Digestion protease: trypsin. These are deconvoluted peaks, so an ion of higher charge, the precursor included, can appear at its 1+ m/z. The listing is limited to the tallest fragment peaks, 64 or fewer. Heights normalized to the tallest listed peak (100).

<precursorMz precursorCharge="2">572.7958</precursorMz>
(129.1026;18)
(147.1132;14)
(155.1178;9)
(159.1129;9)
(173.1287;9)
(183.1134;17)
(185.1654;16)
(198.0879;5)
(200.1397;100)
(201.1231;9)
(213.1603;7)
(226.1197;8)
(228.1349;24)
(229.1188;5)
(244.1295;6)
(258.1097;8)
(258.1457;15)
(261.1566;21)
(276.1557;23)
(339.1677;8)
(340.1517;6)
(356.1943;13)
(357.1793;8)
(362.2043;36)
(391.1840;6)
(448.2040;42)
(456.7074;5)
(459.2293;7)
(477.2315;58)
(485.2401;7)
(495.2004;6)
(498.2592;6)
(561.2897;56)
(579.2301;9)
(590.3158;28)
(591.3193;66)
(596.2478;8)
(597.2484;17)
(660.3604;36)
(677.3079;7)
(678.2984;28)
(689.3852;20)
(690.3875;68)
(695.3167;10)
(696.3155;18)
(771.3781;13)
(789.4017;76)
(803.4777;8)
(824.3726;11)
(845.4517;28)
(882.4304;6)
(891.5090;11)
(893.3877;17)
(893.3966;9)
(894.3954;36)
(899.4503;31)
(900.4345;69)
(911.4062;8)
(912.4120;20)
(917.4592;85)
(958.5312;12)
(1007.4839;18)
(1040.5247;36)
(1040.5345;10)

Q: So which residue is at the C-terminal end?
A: Lysine, K.

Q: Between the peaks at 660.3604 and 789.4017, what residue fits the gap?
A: Measured gap 129.0413 versus residue mass 129.0426: a match to glutamate (E).

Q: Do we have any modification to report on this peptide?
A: No modification to report.

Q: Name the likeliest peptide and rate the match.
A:
1. NLQEVLGDEK: 0.99

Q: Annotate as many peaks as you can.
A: {"147.11": "y1", "276.16": "y2", "391.18": "y3", "448.20": "y4", "561.29": "y5", "660.36": "y6", "789.40": "y7", "917.46": "y8", "459.23": "y8^2", "228.13": "b2", "356.19": "b3", "485.24": "b4", "129.10": "y1-H2O", "258.15": "y2-H2O", "899.45": "y8-H2O", "900.43": "y8-NH3", "339.17": "b3-NH3", "200.14": "a2", "185.17": "int VL-CO", "201.12": "int EV-CO", "213.16": "int VL", "229.12": "int EV", "258.11": "int QE", "357.18": "int QEV"}

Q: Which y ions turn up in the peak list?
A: y1, y2, y3, y4, y5, y6, y7 and y8.

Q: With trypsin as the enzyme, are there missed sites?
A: No.

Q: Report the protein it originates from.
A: Tyrosine--tRNA ligase (LOC113503429, A0A7E5WK95, Trichoplusia ni), residues 14 to 23.

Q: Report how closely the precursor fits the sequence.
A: Error in ppm: -0.1 (calculated m/z 572.7959).